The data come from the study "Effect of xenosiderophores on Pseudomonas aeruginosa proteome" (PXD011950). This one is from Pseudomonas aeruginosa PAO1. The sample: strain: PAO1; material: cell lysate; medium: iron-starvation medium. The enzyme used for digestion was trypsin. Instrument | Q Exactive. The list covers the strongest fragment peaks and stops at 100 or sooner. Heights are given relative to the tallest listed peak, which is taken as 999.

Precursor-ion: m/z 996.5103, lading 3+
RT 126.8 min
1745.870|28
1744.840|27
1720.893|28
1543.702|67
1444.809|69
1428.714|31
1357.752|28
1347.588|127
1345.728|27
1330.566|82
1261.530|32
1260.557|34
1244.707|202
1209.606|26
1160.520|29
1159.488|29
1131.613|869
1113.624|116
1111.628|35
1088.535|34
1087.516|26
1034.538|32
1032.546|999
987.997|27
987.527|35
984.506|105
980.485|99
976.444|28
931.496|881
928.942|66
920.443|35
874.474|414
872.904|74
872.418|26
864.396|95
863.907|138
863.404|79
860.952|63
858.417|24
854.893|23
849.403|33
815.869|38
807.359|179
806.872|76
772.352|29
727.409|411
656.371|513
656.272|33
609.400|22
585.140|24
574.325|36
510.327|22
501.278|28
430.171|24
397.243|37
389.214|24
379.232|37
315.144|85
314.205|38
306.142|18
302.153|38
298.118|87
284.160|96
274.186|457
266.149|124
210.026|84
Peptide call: WQDNGEDKSVTSPVSLIVTGFAPVADVR
Conf.: 0.99
PTMs: none
Precursor error: +1.8 ppm
Intensity explained: 82%
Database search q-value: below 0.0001
Protein's organism: Pseudomonas aeruginosa
Measured neutral mass: 2986.509 Da
Fragment ions: y2 = 274.186, y3 = 389.214, y6 = 656.371, y7 = 727.409, y8 = 874.474, y9 = 931.496, y10 = 1032.546, y11 = 1131.613, y12 = 1244.707, y14 = 1444.809, b2 = 315.144, b3 = 430.171, b10 = 1159.488, b11 = 1260.557, b12 = 1347.588, b14 = 1543.702, b14++ = 772.352, b15++ = 815.869, b16++ = 872.418, b17++ = 928.942, b2-NH3 = 298.118, b12-NH3 = 1330.566, b15-H2O++ = 806.872, b15-NH3++ = 807.359, b16-H2O++ = 863.404, b16-NH3++ = 863.907, b17-NH3++ = 920.443, int(SPV-H2O) = 266.149, int(SPV) = 284.160, int(TGF) = 306.142, int(SLI) = 314.205, int(PVSL) = 397.243, int(PVSLI) = 510.327